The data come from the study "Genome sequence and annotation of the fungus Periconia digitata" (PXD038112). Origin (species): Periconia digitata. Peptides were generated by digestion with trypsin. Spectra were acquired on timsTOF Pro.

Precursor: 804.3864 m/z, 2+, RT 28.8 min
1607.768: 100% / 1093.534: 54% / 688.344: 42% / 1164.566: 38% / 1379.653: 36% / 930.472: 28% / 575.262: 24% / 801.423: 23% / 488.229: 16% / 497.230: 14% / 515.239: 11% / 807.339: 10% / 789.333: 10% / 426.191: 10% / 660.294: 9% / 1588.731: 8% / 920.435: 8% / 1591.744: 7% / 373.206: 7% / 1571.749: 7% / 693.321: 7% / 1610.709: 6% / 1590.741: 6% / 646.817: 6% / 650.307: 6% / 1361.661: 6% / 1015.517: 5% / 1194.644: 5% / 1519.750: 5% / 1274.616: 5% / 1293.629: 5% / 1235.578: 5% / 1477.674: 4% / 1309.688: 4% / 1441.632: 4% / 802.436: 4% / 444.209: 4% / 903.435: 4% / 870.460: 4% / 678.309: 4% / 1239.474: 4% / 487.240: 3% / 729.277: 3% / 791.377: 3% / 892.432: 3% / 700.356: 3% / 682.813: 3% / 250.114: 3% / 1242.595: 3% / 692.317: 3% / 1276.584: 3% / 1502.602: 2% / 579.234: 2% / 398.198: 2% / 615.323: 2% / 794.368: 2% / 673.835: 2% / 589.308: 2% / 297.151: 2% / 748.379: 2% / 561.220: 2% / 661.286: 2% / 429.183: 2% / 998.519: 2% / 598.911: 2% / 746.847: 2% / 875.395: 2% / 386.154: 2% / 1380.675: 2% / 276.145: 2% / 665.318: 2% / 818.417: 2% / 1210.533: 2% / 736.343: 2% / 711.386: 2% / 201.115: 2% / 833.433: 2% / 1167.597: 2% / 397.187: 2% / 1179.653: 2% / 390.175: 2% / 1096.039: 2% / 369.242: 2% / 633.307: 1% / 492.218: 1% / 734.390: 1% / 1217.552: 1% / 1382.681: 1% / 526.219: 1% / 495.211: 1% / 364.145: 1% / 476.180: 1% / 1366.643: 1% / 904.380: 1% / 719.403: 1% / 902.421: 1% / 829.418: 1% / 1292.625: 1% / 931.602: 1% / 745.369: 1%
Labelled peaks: precursor (1607.768), y9 (1093.534), y6 (688.344), y10 (1164.566), y12 (1379.653), y8 (930.472), y5 (575.262), y7 (801.423), y4 (488.229), b5-H2O (497.230), b5 (515.239), b7 (807.339), b7-H2O (789.333), b4-H2O (426.191), b6-H2O (660.294), b8 (920.435), y3 (373.206), y11^2 (646.817), a6 (650.307), y12-H2O (1361.661), b9-H2O (1015.517), y11-H2O (1274.616), b11 (1235.578), b4 (444.209), b6 (678.309), a8 (892.432), b6-NH3 (661.286), b11-H2O (1217.552), AYE internal (364.145), b8-H2O (902.421), y11 (1292.625)
ID: EVSQAYEILSDPEK
ID confidence: firm
Lower-ranked matches: none in contention
Mass error: -8.9 ppm
Share of listed intensity explained: 72%
Protein: J domain-containing protein (PDIGIT_LOCUS6413, A0A9W4UCF9)
Location: 50-63
Organism: Periconia digitata
Precursor neutral mass: 1606.758 Da